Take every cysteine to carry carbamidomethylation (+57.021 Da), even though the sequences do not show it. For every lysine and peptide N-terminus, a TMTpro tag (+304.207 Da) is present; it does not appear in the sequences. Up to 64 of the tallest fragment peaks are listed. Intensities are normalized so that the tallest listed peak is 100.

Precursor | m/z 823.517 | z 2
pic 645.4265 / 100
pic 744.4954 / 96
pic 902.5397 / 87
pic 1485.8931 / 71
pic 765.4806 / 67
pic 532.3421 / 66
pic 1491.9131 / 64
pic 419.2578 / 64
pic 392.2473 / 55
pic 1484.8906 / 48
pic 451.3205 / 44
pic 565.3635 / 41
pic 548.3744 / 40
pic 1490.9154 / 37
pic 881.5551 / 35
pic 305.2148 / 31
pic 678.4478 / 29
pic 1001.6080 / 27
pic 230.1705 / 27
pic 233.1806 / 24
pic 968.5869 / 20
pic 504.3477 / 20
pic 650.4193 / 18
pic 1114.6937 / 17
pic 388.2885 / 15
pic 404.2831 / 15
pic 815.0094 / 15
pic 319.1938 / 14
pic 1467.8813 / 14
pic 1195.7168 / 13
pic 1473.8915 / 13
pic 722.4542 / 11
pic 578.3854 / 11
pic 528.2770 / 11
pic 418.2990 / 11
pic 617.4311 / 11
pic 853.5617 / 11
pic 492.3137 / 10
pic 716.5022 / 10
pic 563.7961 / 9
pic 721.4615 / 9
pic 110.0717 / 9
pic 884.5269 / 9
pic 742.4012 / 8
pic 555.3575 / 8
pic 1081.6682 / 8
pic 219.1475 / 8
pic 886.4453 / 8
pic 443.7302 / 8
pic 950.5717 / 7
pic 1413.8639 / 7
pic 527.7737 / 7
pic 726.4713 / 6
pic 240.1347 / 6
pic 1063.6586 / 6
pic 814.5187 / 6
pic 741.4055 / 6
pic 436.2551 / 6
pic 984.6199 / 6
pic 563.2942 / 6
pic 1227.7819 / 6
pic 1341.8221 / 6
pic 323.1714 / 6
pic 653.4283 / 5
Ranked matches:
1. NILVHSLNK	99%
Modifications: only the fixed ones
Calculated monoisotopic mass: 1645.0172 Da
Backbone bonds with an ion: 8 of 8
Protein: Protein strawberry notch homolog 1 (SBNO1, A3KN83)
Protein positions: 370-378
Species: Homo sapiens
Stretches of unproven order: none
Fragment annotation: imm. H (110.0717); tag ion (305.2148); b1 (419.2578); y1 (451.3205); a2 (504.3477); b2 (532.3421); y2 (565.3635); a3 (617.4311); b3 (645.4265); y3 (678.4478); a4 (716.5022); b4 (744.4954); y4 (765.4806); prec-H2O(2+) (814.5187); prec-NH3(2+) (815.0094); a5 (853.5617); b5 (881.5551); y5-H2O (884.5269); y5 (902.5397); b6-H2O (950.5717); b6 (968.5869); y6 (1001.6080); b7-H2O (1063.6586); b7 (1081.6682); y7 (1114.6937); b8 (1195.7168); y8 (1227.7819)

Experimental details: organism=Homo sapiens. Sample conditions: material: cells; health: childhood B cell precursor acute lymphoblastic leukemia; extract: soluble protein after heat treatment; fraction: 57. Digestion of the proteins employed trypsin. For these measurements the instrument was Q Exactive HF and fragmentation was done by HCD.